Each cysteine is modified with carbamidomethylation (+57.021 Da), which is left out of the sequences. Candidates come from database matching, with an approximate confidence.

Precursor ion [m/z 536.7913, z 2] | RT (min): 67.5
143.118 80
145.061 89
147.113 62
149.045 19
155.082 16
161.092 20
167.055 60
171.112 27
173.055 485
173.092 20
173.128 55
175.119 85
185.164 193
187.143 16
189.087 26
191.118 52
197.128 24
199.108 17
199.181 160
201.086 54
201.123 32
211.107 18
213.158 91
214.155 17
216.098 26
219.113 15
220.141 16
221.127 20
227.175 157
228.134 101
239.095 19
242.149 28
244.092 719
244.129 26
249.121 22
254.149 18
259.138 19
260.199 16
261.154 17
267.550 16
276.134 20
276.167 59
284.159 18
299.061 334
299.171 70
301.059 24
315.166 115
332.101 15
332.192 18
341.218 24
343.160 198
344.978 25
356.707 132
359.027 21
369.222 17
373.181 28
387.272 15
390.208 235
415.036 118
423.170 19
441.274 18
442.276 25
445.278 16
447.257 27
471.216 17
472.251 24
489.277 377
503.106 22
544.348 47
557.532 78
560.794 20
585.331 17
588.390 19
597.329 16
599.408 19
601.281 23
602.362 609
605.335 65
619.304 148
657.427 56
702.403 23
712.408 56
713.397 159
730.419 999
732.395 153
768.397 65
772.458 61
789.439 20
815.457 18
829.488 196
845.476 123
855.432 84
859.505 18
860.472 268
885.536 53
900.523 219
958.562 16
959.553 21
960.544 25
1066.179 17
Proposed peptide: [+43.0058]-EAVQLVNTR
Assignment confidence: 99%
Competing matches: n/a
Modifications: carbamylation on the N-terminus | Elemental formula: C44H77N15O16 | Theoretical neutral mass: 1071.5673 Da | Precursor mass error: +0.7 ppm | Matched intensity: 63% | Cleavages seen: 8 of 8 | From protein: Delta-1-pyrroline-5-carboxylate synthase (ALDH18A1, P54886) | Position in protein: 531-539 | Organism: Homo sapiens | Order taken from the database: none
Labelled peaks: 143.118: int AV-28, 145.061: a(1), 171.112: int AV, 173.055: b(1), 175.119: y(1), 185.164: int LV-28, 213.158: int LV, 214.155: int QL-28, 216.098: a(2), 228.134: int VQ, 242.149: int QL, 244.092: b(2), 259.138: y(2)-17, 276.167: y(2), 299.171: int AVQ, 315.166: a(3), 341.218: int VQL, 343.160: b(3), 356.707: y(6)-18^2, 373.181: y(3)-17, 390.208: y(3), 471.216: b(4), 472.251: y(4)-17, 489.277: y(4), 585.331: y(5)-17, 602.362: y(5), 712.408: y(6)-18, 713.397: y(6)-17, 730.419: y(6), 829.488: y(7), 900.523: y(8)

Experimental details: The sample under study is from Homo sapiens. Experimental condition: strain: NB4; material: cells; medium: RPMI-1640; method: label-free nanoLC-MS/MS, Q Exactive, Top10 HCD. Enzyme: trypsin. The technique used to fragment the peptides was HCD.